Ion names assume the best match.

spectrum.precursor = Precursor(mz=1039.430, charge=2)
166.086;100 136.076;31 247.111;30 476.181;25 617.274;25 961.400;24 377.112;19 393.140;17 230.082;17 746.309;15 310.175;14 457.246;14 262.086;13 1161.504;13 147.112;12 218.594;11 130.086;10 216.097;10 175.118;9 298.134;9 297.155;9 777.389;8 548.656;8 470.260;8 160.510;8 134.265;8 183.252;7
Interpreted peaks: 147.112 = y1 +K, 310.175 = y2 +Y, 457.246 = y3 +F, 617.274 = y4 +C(+57.02), 746.309 = y5 +E, 961.400 = y7 +SQ, 1161.504 = y9 +SL, 247.111 = b2 +VM(+15.99), 476.181 = b4 +ND, 130.086 = y1-NH3, 297.155 = b3-CH4SO, 216.097 = int SQ, 262.086 = int M(+15.99)N, 377.112 = int M(+15.99)ND, 393.140 = int NDY, 136.076 = imm. Y
Suggested sequence: VM(+15.99)NDYYDSLSQEC(+57.02)FYK
Confidence: 99%
Mods: oxidation on M2 and carbamidomethylation on C13 | Theoretical neutral mass: 2076.8445 Da | Share of listed intensity explained: 59% | Backbone bonds with an ion: 9 of 15 | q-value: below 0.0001 | Source protein: Conjugal transfer protein (pilX4, B1VJ47) | Position in protein: 200-215 | Precursor neutral mass: 2076.845 Da

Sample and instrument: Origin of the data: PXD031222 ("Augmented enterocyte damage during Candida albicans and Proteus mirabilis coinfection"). Species listed for the study: Candida albicans and Proteus mirabilis HI4320. Conditions of this sample: strain: HI4320; medium: KBM cell culture medium; treatment: none (unconditioned medium); time: 5 h. Protease: trypsin. Note that the instrument was Q Exactive HF.